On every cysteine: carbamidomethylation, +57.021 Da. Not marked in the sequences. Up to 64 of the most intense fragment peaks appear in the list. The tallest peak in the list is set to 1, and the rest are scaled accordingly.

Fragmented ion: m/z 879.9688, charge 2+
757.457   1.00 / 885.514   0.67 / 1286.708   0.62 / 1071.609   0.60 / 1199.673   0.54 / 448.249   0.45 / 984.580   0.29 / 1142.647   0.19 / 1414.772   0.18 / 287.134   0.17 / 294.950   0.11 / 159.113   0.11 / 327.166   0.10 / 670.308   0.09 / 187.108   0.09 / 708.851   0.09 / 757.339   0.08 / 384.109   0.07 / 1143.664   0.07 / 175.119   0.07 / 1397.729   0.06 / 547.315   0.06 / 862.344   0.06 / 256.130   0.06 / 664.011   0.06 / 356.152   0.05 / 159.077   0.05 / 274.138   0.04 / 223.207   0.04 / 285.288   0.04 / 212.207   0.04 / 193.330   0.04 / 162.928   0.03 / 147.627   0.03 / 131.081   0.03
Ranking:
1. SVSAQSGASVQPLVSSVR	99%
Modified residues: none
Molecular formula: C73H127N23O27
Calculated mass: 1757.9272 Da
Precursor mass error: -2.3 ppm
Intensity explained: 88%
Protein's organism: Homo sapiens
Precursor neutral mass: 1757.923 Da
Peak annotations:
- 757.46: y7
- 885.51: y8
- 1286.71: y13
- 1071.61: y10
- 1199.67: y12
- 448.25: y4
- 984.58: y9
- 1142.65: y11
- 1414.77: y14
- 287.13: int. SAQ
- 159.11: a2
- 327.17: b4-H2O
- 670.31: b8-H2O
- 187.11: b2
- 757.34: b9-H2O
- 175.12: y1
- 1397.73: y14-NH3
- 547.32: y5
- 256.13: b3-H2O
- 159.08: int. SA
- 274.14: b3
- 131.08: int. SA-CO

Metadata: The sample was prepared from Homo sapiens. Precursor fragmentation: HCD.